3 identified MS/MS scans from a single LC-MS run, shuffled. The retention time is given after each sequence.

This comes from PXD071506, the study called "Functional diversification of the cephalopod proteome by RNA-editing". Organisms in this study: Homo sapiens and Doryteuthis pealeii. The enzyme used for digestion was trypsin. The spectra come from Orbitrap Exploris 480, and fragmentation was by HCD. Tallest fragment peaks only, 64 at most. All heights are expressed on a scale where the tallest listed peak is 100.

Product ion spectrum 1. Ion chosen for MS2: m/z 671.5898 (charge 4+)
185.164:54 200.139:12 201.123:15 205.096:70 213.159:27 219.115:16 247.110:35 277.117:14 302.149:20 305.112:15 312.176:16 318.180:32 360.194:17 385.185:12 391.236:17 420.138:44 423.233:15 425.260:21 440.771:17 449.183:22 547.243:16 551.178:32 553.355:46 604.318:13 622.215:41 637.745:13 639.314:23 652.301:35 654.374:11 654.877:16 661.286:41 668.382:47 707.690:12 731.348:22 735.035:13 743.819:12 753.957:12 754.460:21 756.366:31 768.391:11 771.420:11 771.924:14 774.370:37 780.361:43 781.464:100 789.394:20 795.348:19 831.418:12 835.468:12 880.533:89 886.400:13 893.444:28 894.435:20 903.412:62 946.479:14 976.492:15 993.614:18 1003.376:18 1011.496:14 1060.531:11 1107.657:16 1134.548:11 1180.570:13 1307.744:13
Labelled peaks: 312.176 is y2 | 425.260 is y3 | 553.355 is y4 | 668.382 is y5 | 781.464 is y6 | 391.236 is y6²⁺ | 880.533 is y7 | 440.771 is y7²⁺ | 993.614 is y8 | 1107.657 is y9 | 1307.744 is y11 | 654.374 is y11²⁺ | 771.420 is y13²⁺ | 835.468 is y14²⁺ | 946.479 is y15²⁺ | 1060.531 is y17²⁺ | 756.366 is y18³⁺ | 789.394 is y19³⁺ | 205.096 is b2 | 318.180 is b3 | 185.164 is LV-CO internal | 200.139 is KA internal | 213.159 is LV internal | 219.115 is VM[Oxidation]-CO internal | 247.110 is VM[Oxidation] internal | 360.194 is LVM[Oxidation] internal | 654.877 is y11²⁺ M+1 | 771.924 is y13²⁺ M+1
Match: GFLVM[Oxidation]VEC[Cysteinyl]KAYAENIVIDKLHR
Estimated confidence: 90%
Elution time: 85.8 minutes

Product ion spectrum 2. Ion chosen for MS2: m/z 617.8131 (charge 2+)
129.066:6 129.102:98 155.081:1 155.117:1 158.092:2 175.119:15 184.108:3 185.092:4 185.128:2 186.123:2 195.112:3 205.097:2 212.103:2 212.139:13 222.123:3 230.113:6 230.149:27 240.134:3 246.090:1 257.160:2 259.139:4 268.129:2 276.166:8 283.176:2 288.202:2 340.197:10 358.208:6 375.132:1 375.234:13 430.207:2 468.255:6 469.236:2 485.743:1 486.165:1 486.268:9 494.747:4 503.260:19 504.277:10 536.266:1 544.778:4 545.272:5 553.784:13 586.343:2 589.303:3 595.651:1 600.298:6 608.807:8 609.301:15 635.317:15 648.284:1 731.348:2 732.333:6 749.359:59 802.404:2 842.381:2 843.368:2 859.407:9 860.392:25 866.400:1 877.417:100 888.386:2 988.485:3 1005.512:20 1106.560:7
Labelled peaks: 175.119 is y1 | 276.166 is y2 | 375.234 is y3 | 504.277 is y4 | 635.317 is y5 | 749.359 is y6 | 877.417 is y7 | 1005.512 is y8 | 503.260 is y8²⁺ | 1106.560 is y9 | 553.784 is y9²⁺ | 589.303 is y10²⁺ | 129.066 is b2 | 230.113 is b3 | 358.208 is b4 | 486.268 is b5 | 731.348 is b7 | 860.392 is b8 | 158.092 is y1-NH3 | 259.139 is y2-NH3 | 732.333 is y6-NH3 | 859.407 is y7-H2O | 430.207 is y7-H2O²⁺ | 988.485 is y8-NH3 | 494.747 is y8-NH3²⁺ | 544.778 is y9-H2O²⁺ | 545.272 is y9-NH3²⁺ | 212.103 is b3-H2O | 340.197 is b4-H2O | 468.255 is b5-H2O | 469.236 is b5-NH3 | 842.381 is b8-H2O | 843.368 is b8-NH3 | 608.807 is p-H2O²⁺ | 609.301 is p-NH3²⁺ | 212.139 is TK-H2O internal | 230.149 is TK internal | 246.090 is NM internal | 257.160 is KQ internal | 375.132 is NME internal
Match: GATKQNMEVTR
Estimated confidence: 99%
Elution time: 18.6 minutes

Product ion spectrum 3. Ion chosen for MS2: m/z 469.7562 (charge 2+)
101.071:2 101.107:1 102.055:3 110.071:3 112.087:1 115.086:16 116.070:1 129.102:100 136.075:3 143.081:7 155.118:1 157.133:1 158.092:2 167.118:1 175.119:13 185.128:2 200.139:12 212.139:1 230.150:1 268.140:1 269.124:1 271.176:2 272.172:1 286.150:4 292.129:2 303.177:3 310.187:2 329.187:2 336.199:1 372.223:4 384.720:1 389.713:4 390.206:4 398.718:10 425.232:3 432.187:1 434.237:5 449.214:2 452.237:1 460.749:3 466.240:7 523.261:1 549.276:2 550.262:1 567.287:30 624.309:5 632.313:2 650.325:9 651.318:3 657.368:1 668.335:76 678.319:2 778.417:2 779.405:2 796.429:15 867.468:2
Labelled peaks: 175.119 is y1 | 303.177 is y2 | 466.240 is y3 | 567.287 is y4 | 668.335 is y5 | 796.429 is y6 | 398.718 is y6²⁺ | 867.468 is y7 | 434.237 is y7²⁺ | 143.081 is b2 | 271.176 is b3 | 372.223 is b4 | 158.092 is y1-NH3 | 286.150 is y2-NH3 | 449.214 is y3-NH3 | 549.276 is y4-H2O | 550.262 is y4-NH3 | 650.325 is y5-H2O | 778.417 is y6-H2O | 779.405 is y6-NH3 | 389.713 is y6-H2O²⁺ | 390.206 is y6-NH3²⁺ | 425.232 is y7-H2O²⁺ | 115.086 is a2 | 460.749 is p-H2O²⁺ | 200.139 is AK internal | 212.139 is KT-H2O internal | 230.150 is KT internal | 292.129 is YQ internal | 101.071 is imm Q | 101.107 is imm K | 112.087 is imm R-NH3 | 136.075 is imm Y
Match: AAKTTYQR
Estimated confidence: 99%
Elution time: 25.1 minutes